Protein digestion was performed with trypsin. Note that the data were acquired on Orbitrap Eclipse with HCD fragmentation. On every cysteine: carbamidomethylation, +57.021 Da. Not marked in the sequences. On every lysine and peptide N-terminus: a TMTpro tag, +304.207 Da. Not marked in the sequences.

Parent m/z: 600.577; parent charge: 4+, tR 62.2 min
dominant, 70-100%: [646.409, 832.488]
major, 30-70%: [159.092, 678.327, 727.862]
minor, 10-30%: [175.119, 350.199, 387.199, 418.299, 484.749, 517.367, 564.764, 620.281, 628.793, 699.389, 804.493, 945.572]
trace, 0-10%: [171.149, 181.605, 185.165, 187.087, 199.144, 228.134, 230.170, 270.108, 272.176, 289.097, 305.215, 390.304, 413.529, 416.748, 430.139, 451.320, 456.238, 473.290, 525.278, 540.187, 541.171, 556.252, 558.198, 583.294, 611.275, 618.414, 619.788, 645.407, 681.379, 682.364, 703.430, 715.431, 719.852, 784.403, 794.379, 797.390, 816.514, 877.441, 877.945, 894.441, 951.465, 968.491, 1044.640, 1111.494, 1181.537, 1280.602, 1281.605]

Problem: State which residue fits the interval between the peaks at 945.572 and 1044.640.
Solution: A gap of 99.068 fits valine (V), residue mass 99.068.

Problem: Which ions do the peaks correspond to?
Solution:
159.092 → imm(W)
171.149 → internal VV-CO
175.119 → y1
199.144 → internal VV
228.134 → internal VQ
270.108 → internal GPD
289.097 → internal QC
305.215 → cleaved tag
350.199 → y6++
387.199 → y3
390.304 → a1
418.299 → b1
430.139 → internal CGPD
456.238 → y8++
484.749 → y9++
517.367 → b2
525.278 → internal PDVGR
556.252 → y10-NH3++
564.764 → y10++
583.294 → y5-NH3
618.414 → a3
619.788 → y11-H2O++
620.281 → y11-NH3++
628.793 → y11++
646.409 → b3
678.327 → y12++
681.379 → y6-H2O
682.364 → y6-NH3
699.389 → y6
727.862 → y13++
784.403 → y14++
797.390 → y7-NH3
804.493 → a4
832.488 → b4
877.441 → y15++
877.945 → y15++ M+1
894.441 → y8-NH3
945.572 → b5
951.465 → y9-NH3
968.491 → y9
1044.640 → b6
1111.494 → y10-NH3

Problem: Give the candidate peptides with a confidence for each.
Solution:
1) LVEWIVVQCGPDVGRPDR, firm, 99%

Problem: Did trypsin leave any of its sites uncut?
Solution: Zero.

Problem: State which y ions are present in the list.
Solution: y1, y3, y6, y8, y9, y10, y11, y12, y13, y14 and y15.